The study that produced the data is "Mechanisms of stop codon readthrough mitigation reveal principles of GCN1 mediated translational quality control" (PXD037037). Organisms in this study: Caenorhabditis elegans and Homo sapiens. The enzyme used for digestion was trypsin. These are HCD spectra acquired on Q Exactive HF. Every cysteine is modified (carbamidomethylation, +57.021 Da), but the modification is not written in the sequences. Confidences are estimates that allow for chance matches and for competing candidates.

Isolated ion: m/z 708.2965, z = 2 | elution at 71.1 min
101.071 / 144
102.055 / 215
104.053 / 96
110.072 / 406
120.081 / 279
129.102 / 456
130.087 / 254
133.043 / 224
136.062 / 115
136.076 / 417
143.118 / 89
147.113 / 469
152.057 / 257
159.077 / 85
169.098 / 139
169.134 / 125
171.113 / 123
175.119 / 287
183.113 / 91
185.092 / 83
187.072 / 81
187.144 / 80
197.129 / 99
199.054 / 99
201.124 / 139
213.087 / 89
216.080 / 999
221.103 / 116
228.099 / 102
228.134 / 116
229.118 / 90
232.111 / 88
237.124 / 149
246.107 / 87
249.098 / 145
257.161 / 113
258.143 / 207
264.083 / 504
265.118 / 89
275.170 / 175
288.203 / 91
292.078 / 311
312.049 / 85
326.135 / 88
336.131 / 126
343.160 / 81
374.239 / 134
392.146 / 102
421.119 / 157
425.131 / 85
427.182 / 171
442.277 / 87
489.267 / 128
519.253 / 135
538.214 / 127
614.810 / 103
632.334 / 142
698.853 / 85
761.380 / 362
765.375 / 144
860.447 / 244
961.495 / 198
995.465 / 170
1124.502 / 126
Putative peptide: CMETEFEDVQK
Certainty: confident
PTMs: only the fixed ones | Formula: C58H90N14O23S2 | Monoisotopic mass: 1414.5745 Da | Error: +2.8 ppm | Explained intensity: 39% | Bonds covered: 7 of 10 | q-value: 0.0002 | Protein: Stromal interaction molecule 1 (stim-1, G5EF60) | Position in protein: 232-242 | Order not fixed by the main ion series: C1-M2, T4-E5, F6-E7
Assignments:
147.113,y1
275.170,y2
374.239,y3
489.267,y4
765.375,y6
995.465,y8
1124.502,y9
292.078,b2
421.119,b3
129.102,y1-H2O
130.087,y1-NH3
257.161,y2-H2O
258.143,y2-NH3
133.043,a1
264.083,a2
343.160,internal-DVQ
392.146,internal-FED
101.071,Imm-Q
102.055,Imm-E
104.053,Imm-M
120.081,Imm-F